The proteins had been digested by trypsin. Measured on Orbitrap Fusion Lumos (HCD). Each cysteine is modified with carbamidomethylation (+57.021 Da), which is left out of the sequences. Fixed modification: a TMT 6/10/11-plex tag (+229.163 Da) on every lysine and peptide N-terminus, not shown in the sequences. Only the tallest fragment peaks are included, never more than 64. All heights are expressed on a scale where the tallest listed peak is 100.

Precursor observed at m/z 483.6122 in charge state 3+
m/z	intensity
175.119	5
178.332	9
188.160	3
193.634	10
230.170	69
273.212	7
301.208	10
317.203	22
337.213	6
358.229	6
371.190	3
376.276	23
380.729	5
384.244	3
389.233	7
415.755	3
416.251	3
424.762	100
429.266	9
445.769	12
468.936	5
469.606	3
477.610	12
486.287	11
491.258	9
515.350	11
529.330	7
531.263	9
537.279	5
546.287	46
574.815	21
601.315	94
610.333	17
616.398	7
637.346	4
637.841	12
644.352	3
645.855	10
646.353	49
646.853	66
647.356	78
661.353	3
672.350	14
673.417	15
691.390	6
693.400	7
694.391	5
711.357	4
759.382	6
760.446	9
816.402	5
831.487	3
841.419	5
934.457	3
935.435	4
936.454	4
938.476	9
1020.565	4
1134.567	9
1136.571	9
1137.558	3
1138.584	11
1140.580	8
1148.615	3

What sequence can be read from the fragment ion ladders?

A precursor at m/z 483.6122 with charge 3+ means a neutral mass of 1447.815 Da.

y ladder from the C-terminus, baseline water + proton = 19.018:
y1 376.276: +357.258 = K(+229.16)
y(n) 1020.565: +644.289 = a gap of unknown composition
y(n) 1148.615: +128.050 = a mass that would fit Q, or A + G
MH+ exceeds the last y ion by 300.21, corresponding to A with the terminal +229.16

b-ion series, N-terminus onward, starting at 1.007 (a proton):
b1 301.208: +300.201 = A with the terminal +229.16
b2 358.229: +57.021 = G
b3 429.266: +71.037 = A
b4 486.287: +57.021 = G
b5 601.315: +115.028 = D
b6 672.350: +71.035 = A
b7 759.382: +87.032 = S
b8 816.402: +57.020 = G
Spacing between the final b ion and MH+ minus water: 614.41 = a gap of unknown composition

The complement of y 376.276 lies 257.15 from b 816.402: a mass that would fit R + T

Together the steps give AGAGDASG<gap 257.15>K, with each open stretch written as its mass.

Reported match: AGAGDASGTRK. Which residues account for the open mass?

TR accounts for the 257.15 gap (calc. 257.149).
Its calculated mass is 1447.815 Da, and the precursor gives 1447.815.

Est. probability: 99%
Peak assignments: 376.276 is y1, 424.762 is y6²⁺, 1020.565 is y8, 1148.615 is y10, 574.815 is y10²⁺, 301.208 is b1, 358.229 is b2, 429.266 is b3, 486.287 is b4, 601.315 is b5, 672.350 is b6, 759.382 is b7, 816.402 is b8, 537.279 is b10²⁺, 515.350 is y2-NH3, 616.398 is y3-NH3, 673.417 is y4-NH3, 337.213 is y4-NH3²⁺, 760.446 is y5-NH3, 380.729 is y5-NH3²⁺, 831.487 is y6-NH3, 415.755 is y6-H2O²⁺, 416.251 is y6-NH3²⁺, 273.212 is a1, 644.352 is a6, 477.610 is precursor-H2O³⁺, 230.170 is intact tag